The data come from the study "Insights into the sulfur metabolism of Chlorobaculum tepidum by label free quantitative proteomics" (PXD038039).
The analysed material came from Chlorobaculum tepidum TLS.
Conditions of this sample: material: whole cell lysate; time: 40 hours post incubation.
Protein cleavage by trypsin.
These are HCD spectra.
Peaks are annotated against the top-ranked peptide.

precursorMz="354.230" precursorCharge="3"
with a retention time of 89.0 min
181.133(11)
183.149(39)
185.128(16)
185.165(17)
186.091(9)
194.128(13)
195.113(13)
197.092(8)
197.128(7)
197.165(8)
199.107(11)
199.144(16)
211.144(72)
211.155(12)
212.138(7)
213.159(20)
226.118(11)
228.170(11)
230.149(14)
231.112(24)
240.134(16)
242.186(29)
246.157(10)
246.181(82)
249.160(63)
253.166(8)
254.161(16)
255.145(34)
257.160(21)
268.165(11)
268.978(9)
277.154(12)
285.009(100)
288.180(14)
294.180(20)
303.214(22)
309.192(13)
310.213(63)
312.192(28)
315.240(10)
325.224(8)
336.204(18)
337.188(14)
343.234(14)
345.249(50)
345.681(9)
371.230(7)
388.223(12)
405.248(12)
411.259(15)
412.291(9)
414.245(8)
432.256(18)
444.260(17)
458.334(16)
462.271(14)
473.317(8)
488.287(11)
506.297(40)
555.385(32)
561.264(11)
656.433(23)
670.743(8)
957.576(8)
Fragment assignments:
* 228.170 = y2-18
* 246.181 = y2
* 249.160 = a2
* 277.154 = b2
* 294.180 = int TPL-18
* 310.213 = int PLV
* 312.192 = int TPL
* 325.224 = int LKT-18
* 343.234 = int LKT
* 345.249 = y3
* 388.223 = b3-17
* 405.248 = b3
* 411.259 = int TPLV
* 458.334 = y4
* 488.287 = b4-18
* 506.297 = b4
* 555.385 = y5
* 656.433 = y6
Suggested sequence: YLKTPLVVK 0.99
Elemental formula: C52H89N11O12; Explained intensity: 39%; Protein: Aspartokinase/homoserine dehydrogenase (CT2030, Q8KAX1); Protein positions: 785-793; Taxon: Chlorobaculum tepidum; Observed mass: 1059.668 Da; Order not shown by the fragments: Y1-L2, V8-K9